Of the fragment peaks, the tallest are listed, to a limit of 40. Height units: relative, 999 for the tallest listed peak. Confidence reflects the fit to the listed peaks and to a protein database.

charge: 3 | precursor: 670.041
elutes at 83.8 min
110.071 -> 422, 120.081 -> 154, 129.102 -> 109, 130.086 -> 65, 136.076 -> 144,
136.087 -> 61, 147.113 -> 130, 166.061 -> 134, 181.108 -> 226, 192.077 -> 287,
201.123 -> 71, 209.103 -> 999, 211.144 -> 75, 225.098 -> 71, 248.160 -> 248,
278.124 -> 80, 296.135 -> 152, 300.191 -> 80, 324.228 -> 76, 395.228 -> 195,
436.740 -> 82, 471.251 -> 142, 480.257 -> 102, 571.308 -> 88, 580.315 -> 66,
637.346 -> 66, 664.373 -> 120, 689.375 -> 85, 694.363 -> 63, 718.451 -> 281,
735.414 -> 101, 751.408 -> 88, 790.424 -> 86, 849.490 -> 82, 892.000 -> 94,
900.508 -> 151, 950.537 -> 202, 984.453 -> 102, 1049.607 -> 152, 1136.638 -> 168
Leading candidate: AHSLVLNHSVTMPLLFTK
Estimated probability: 0.99
Chemical formula: C92H150N24O24S
Theoretical neutral mass: 2007.0976 Da
Matched intensity: 82%
Measured neutral mass: 2007.101 Da
Peaks accounted for: 147.113 y(1), 248.160 y(2), 395.228 y(3), 718.451 y(6), 849.490 y(7), 950.537 y(8), 1049.607 y(9), 1136.638 y(10), 637.346 y(11)^2, 900.508 y(16)^2, 209.103 b(2), 296.135 b(3), 735.414 b(7), 436.740 b(8)^2, 480.257 b(9)^2, 580.315 b(11)^2, 694.363 b(13)^2, 129.102 y(1)-H2O, 130.086 y(1)-NH3, 892.000 y(16)-NH3^2, 278.124 b(3)-H2O, 471.251 b(9)-H2O^2, 571.308 b(11)-H2O^2, 181.108 a(2), 201.123 internal SL, 211.144 internal PL, 225.098 internal HS, 300.191 internal SLV, 324.228 internal PLL, 110.071 H immonium, 120.081 F immonium

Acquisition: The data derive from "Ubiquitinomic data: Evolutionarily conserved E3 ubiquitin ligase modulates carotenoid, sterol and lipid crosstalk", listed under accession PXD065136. The sample material stems from Phaffia rhodozyma. The sample: strain: CBS 6938; material: cells; time: 12 h culture; extract: K-ε-GG ubiquitin remnant peptide enrichment. Digest: trypsin. MS2 spectra: HCD, acquired on Q Exactive HF-X.